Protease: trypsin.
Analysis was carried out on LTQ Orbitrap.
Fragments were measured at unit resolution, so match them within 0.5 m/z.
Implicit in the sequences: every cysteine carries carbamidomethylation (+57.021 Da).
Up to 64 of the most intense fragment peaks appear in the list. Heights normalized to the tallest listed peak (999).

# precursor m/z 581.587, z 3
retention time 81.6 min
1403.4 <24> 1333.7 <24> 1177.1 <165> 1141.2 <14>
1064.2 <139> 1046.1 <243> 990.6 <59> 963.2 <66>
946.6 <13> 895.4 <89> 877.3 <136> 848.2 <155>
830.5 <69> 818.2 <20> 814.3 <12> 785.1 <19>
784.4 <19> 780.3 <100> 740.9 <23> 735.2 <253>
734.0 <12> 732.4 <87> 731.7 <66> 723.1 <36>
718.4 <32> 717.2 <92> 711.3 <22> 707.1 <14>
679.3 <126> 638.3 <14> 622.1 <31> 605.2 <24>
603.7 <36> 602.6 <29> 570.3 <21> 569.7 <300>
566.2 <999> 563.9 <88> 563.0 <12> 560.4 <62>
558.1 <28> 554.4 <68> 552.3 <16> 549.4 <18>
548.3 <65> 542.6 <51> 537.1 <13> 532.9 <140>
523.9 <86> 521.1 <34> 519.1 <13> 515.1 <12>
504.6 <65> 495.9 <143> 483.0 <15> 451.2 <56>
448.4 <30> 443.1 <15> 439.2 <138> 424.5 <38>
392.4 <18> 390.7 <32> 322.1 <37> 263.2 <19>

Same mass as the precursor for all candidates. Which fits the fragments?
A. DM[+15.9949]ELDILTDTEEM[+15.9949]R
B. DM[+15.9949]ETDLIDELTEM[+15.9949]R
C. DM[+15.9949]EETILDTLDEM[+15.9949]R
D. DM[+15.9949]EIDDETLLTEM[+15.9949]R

C, that is, DM[+15.9949]EETILDTLDEM[+15.9949]R.

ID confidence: 99%
Identified fragments:
y2 322.1
y3 451.2
y4 566.2
y5 679.3
y6 780.3
y6(2+) 390.7
y7 895.4
y7(2+) 448.4
y8(2+) 504.6
y12(2+) 740.9
b4 521.1
b5 622.1
b6 735.2
b7 848.2
b7(2+) 424.5
b8 963.2
b9 1064.2
b9(2+) 532.9
b12(2+) 711.3
y4-18 548.3
y7-18 877.3
y7-18(2+) 439.2
y8-18(2+) 495.9
y12-18(2+) 731.7
b6-18 717.2
b9-18(2+) 523.9
y4-18 isotope 549.4
b6-18 isotope 718.4